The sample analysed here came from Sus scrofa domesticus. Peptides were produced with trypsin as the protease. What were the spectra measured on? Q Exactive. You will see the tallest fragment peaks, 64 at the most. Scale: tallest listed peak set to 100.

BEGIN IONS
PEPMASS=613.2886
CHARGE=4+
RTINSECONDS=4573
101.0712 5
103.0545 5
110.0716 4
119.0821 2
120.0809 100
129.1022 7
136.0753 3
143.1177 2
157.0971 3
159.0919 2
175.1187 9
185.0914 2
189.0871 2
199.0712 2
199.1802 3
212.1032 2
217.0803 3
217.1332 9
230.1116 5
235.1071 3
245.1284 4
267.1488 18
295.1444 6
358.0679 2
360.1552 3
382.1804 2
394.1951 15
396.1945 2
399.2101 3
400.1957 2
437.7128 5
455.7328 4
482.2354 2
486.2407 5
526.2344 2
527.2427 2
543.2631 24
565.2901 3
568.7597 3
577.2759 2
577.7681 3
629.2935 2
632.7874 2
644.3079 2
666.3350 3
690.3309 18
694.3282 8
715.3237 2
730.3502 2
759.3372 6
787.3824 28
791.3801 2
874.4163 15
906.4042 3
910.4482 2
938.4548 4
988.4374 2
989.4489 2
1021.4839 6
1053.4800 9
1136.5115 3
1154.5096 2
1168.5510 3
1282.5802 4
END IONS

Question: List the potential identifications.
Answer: FFNREPFDTQFFSPFGSSHR
ID confidence: secure, 99%

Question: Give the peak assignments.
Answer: 101.0712 is Imm-Q; 110.0716 is Imm-H; 120.0809 is Imm-F; 157.0971 is int(SP-CO); 175.1187 is y1; 185.0914 is int(SP); 189.0871 is int(DT-CO); 199.0712 is int(DT-H2O); 212.1032 is int(TQ-H2O); 217.0803 is int(DT); 217.1332 is int(PF-CO); 230.1116 is int(TQ); 235.1071 is y4-NH3²⁺; 245.1284 is int(PF); 267.1488 is a2; 295.1444 is b2; 360.1552 is int(PFD); 382.1804 is y3-NH3; 394.1951 is y7²⁺; 396.1945 is b6²⁺; 399.2101 is y3; 400.1957 is int(NRE); 437.7128 is y8²⁺; 486.2407 is y4; 526.2344 is y5-NH3; 527.2427 is b8²⁺; 543.2631 is y5; 565.2901 is b4; 568.7597 is b9-H2O²⁺; 577.7681 is b9²⁺; 629.2935 is y16³⁺; 632.7874 is b10-H2O²⁺; 666.3350 is a5; 690.3309 is y6; 694.3282 is b5; 715.3237 is b11²⁺; 759.3372 is b19³⁺; 787.3824 is y7; 791.3801 is b6; 874.4163 is y8; 938.4548 is b7; 1021.4839 is y9; 1053.4800 is b8; 1136.5115 is b9-H2O; 1154.5096 is b9; 1168.5510 is y10; 1282.5802 is b10

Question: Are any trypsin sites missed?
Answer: Missed cleavages: 1; C-terminal to R4.

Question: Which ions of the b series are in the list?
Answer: b2, b4, b5, b6, b7, b8, b9, b10, b11 and b19.